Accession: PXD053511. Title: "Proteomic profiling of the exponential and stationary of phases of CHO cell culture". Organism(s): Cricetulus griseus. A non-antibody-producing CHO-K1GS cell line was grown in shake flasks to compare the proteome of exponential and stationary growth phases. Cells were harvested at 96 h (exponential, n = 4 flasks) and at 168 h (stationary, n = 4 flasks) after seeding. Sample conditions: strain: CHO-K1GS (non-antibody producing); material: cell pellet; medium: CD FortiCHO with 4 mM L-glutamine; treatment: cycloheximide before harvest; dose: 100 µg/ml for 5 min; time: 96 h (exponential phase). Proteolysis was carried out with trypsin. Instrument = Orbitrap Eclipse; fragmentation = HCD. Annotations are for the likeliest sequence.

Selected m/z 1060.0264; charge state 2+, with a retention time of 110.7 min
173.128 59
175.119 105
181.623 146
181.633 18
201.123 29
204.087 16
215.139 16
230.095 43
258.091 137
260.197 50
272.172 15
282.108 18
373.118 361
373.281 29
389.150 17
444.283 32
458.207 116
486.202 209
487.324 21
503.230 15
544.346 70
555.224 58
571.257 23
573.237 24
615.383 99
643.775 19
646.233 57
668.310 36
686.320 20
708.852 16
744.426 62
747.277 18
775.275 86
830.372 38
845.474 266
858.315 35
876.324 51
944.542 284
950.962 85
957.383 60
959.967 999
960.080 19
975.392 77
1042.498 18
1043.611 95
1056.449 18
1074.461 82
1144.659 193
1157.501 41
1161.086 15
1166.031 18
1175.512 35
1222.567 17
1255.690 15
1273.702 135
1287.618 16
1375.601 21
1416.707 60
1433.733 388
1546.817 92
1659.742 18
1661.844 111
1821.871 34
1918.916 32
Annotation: 260.197 [y2+], 373.281 [y3+], 487.324 [y4+], 544.346 [y5+], 615.383 [y6+], 744.426 [y7+], 845.474 [y8+], 944.542 [y9+], 1043.611 [y10+], 1144.659 [y11+], 1273.702 [y12+], 1433.733 [y13+], 1546.817 [y14+], 1661.844 [y15+], 1821.871 [y16+], 1918.916 [y17+], 959.967 [y17++], 201.123 [b2+], 458.207 [b4+], 573.237 [b5+], 686.320 [b6+], 975.392 [b8+], 1175.512 [b10+], 1255.690 [y12-H2O+], 1416.707 [y13-NH3+], 708.852 [y13-NH3++], 950.962 [y17-H2O++], 555.224 [b5-H2O+], 668.310 [b6-H2O+], 957.383 [b8-H2O+], 1157.501 [b10-H2O+], 173.128 [a2+], 230.095 [internal PC[Carbamidomethyl]-CO], 258.091 [internal PC[Carbamidomethyl]], 373.118 [internal PC[Carbamidomethyl]D], 389.150 [internal C[Carbamidomethyl]DI], 486.202 [internal LPC[Carbamidomethyl]D], 646.233 [internal PC[Carbamidomethyl]DIC[Carbamidomethyl]], 775.275 [internal PC[Carbamidomethyl]DIC[Carbamidomethyl]E]
Rank 1: SLPC[Carbamidomethyl]DIC[Carbamidomethyl]ETVVTEAGNLLK
ID confidence: 0.99
Modifications: carbamidomethylation on C4 and carbamidomethylation on C7
Formula: C89H151N23O32S2
Backbone bonds with an ion: 16 of 18
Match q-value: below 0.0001
Residues whose order the peaks leave open: S1-L2, L18-K19